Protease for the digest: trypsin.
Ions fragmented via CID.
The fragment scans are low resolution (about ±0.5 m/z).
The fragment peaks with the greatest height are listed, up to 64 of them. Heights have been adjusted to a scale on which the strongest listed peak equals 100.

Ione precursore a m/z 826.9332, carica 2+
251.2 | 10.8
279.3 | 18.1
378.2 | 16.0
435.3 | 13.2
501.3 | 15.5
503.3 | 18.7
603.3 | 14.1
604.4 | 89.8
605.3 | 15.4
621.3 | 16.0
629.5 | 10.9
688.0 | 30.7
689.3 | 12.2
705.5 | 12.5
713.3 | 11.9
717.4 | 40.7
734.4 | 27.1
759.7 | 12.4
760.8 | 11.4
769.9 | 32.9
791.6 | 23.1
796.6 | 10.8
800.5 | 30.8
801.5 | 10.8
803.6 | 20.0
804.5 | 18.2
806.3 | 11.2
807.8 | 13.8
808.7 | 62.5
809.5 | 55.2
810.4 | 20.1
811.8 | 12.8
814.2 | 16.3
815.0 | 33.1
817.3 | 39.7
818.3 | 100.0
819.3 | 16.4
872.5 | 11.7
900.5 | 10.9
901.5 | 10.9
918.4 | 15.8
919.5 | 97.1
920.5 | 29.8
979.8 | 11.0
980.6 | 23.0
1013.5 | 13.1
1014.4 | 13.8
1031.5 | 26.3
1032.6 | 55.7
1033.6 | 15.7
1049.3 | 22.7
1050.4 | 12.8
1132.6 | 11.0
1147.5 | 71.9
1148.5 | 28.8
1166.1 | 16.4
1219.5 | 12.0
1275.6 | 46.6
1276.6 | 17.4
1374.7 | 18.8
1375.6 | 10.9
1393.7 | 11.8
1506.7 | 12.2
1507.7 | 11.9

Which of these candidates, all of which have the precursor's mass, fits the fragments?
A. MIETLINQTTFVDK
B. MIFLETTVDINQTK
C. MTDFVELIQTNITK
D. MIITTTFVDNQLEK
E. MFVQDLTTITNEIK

Choose E, MFVQDLTTITNEIK.

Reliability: 0.99
Assigned peaks:
y4: 503.3
y5: 604.4
y6: 717.4
y8: 919.5
y9: 1032.6
y10: 1147.5
y11: 1275.6
y12: 1374.7
y12++: 688.0
b3: 378.2
b5: 621.3
b6: 734.4
b12: 1393.7
b13: 1506.7
y11-H2O++: 629.5
b5-H2O: 603.3
b8-H2O: 918.4
b9-H2O: 1031.5
b10-H2O: 1132.6
a2: 251.2
y5 M+1: 605.3
y8 M+1: 920.5
y9 M+1: 1033.6
y10 M+1: 1148.5
y11 M+1: 1276.6
b13 M+1: 1507.7